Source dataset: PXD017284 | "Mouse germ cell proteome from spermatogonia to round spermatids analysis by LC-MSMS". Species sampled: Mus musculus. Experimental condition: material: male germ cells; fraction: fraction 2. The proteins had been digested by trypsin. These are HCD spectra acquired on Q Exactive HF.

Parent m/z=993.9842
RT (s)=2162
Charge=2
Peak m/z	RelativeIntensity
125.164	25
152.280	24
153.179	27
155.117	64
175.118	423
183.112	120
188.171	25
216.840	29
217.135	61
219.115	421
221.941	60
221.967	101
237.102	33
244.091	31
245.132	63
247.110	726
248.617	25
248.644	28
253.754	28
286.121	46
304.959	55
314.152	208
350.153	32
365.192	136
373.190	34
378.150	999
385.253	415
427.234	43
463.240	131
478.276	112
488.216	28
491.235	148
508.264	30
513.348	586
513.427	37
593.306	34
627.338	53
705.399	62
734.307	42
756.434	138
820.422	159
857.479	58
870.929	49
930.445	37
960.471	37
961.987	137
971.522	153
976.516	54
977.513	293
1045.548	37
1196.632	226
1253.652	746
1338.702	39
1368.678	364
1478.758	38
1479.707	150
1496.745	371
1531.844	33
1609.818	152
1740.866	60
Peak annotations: 175.118 [y1], 183.112 [b2-64], 217.135 [MI-28 internal], 219.115 [a2], 244.091 [QD internal], 245.132 [MI internal], 247.110 [b2], 314.152 [b3-64], 350.153 [a3], 373.190 [MIQ internal], 378.150 [b3], 385.253 [y3], 427.234 [b4-64], 463.240 [a4], 488.216 [MIQD internal], 491.235 [b4], 513.348 [y4], 627.338 [y12(2+)], 756.434 [y7], 857.479 [y8], 870.929 [y16(2+)], 961.987 [prec-64(2+)], 971.522 [y9], 1196.632 [y11], 1253.652 [y12], 1368.678 [y13], 1479.707 [y14-17], 1496.745 [y14], 1609.818 [y15], 1740.866 [y16]
First choice: M(ox)VMIQDGPQNTGADKPLR
Reliability: firm, 99%
Calculated monoisotopic mass: 1985.9663 Da
Explained intensity: 80%
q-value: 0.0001
From protein: Far upstream element-binding protein 1 (Fubp1, Q91WJ8)
Taxon: Mus musculus
Residues the ladder does not order: M1-V2, P8-Q9, G12-D14, P16-L17